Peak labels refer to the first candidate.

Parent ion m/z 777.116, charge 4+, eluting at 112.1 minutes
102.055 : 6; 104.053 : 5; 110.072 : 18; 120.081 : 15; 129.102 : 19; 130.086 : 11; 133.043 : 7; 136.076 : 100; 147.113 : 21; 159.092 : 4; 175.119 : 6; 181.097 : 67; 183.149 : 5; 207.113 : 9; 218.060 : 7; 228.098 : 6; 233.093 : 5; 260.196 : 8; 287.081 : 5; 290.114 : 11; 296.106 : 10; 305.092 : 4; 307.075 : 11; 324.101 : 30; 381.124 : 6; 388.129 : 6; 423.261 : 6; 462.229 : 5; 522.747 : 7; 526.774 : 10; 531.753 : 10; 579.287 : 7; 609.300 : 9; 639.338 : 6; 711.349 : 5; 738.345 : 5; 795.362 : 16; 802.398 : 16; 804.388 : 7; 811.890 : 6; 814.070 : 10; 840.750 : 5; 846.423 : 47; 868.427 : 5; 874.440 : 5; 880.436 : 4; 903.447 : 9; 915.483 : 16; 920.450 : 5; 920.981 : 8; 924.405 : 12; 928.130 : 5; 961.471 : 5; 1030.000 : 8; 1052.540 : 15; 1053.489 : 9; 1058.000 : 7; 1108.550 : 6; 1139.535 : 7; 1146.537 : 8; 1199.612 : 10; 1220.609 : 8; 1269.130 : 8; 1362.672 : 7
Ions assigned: 147.113 y(1)+, 260.196 y(2)+, 423.261 y(3)+, 639.338 y(5)+, 802.398 y(6)+, 915.483 y(7)+, 1052.540 y(8)+, 526.774 y(8)++, 1199.612 y(9)+, 1362.672 y(10)+, 874.440 y(14)++, 961.471 y(16)++, 1030.000 y(17)++, 1220.609 y(21)++, 814.070 y(21)+++, 1269.130 y(22)++, 846.423 y(22)+++, 928.130 y(25)+++, 324.101 b(2)+, 381.124 b(3)+, 129.102 y(1)-H2O+, 130.086 y(1)-NH3+, 296.106 a(2)+, 218.060 int(C[Carbamidomethyl]G), 287.081 int(C[Carbamidomethyl]GS-H2O), 305.092 int(C[Carbamidomethyl]GS), 102.055 imm(E), 110.072 imm(H), 120.081 imm(F), 133.043 imm(C(cam)), 136.076 imm(Y)
Interpretation: YC[Carbamidomethyl]GSTPPQGVHSSANSLYFHLYSEYIK, 0.99
Mods: carbamidomethylation on C2 | Formula: C141H201N35O43S | Theoretical neutral mass: 3104.4338 Da | Bond coverage: 16 of 26 | Organism: Mus musculus | Residues whose order the peaks leave open: Y1-C2, S4-T5, P7-V10, A14-L17, S23-E24
Another precursor seems to contribute: AFVHWYVGEGMEEGEFSEAR (3+), giving 175.119 y(1)+, 462.229 y(4)+, 609.300 y(5)+, 738.345 y(6)+, 795.362 y(7)+, 804.388 b(6)+, 903.447 b(7)+, 924.405 y(8)+, 1146.537 b(10)+

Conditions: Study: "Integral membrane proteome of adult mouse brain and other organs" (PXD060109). Species sampled: Mus musculus. Sample details: genotype: wild type; material: kidney; extract: integral membrane fraction (carbonate-extracted); time: adult. enzyme=trypsin.